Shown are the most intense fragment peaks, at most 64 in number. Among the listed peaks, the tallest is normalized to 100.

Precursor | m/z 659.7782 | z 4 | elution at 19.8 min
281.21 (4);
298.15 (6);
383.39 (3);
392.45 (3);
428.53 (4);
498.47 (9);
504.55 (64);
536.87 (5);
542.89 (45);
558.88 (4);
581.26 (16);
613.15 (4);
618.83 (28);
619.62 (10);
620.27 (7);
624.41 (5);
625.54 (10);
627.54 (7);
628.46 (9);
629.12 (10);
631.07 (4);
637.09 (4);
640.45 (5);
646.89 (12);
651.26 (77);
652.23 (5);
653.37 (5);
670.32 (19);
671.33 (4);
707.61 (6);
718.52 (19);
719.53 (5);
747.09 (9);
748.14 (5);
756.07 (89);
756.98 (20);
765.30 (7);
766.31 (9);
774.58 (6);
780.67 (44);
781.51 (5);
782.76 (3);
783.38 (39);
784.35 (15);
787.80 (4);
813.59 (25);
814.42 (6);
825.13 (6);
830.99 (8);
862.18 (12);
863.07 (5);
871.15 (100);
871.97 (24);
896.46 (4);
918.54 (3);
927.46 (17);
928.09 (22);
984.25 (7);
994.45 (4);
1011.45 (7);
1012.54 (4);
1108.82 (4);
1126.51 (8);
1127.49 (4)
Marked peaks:
m/z 718.52: y7
m/z 558.88: y10++
m/z 627.54: y11++
m/z 756.07: y13++
m/z 504.55: y13+++
m/z 813.59: y14++
m/z 542.89: y14+++
m/z 871.15: y15++
m/z 581.26: y15+++
m/z 927.46: y16++
m/z 984.25: y17++
m/z 780.67: y21+++
m/z 298.15: b2
m/z 670.32: b6
m/z 783.38: b7
m/z 896.46: b8
m/z 1011.45: b9
m/z 1126.51: b10
m/z 830.99: b22+++
m/z 747.09: y13-H2O++
m/z 765.30: b7-H2O
m/z 671.33: b6 iso1
m/z 719.53: y7 iso1
m/z 784.35: b7 iso1
m/z 1012.54: b9 iso1
m/z 1127.49: b10 iso1
Possible peptides:
  C[Carbamidomethyl]HGEGEIIDDPC[Carbamidomethyl]HTC[Carbamidomethyl]HGSGIQEK 0.99
Mods: carbamidomethylation on C1, carbamidomethylation on C12 and carbamidomethylation on C15 | Calculated monoisotopic mass: 2635.0850 Da | Mass error: -0.5 ppm | Share of listed intensity explained: 61% | Cleavages seen: 10 of 22 | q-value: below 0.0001 | Protein: Chaperone protein DnaJ (dnaJ, A0AAC9QTW9) | Organism: Eubacterium limosum | Neutral mass: 2635.084 Da

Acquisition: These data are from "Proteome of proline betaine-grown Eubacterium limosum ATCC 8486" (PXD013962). Species sampled: Eubacterium limosum. Sample details: strain: ATCC 8486; material: cells; medium: defined medium with 50 mM proline betaine; treatment: growth substrate proline betaine. Digestion protease: trypsin. MS instrument: Orbitrap Fusion. Fragment masses are of low resolution, good to about 0.5 m/z.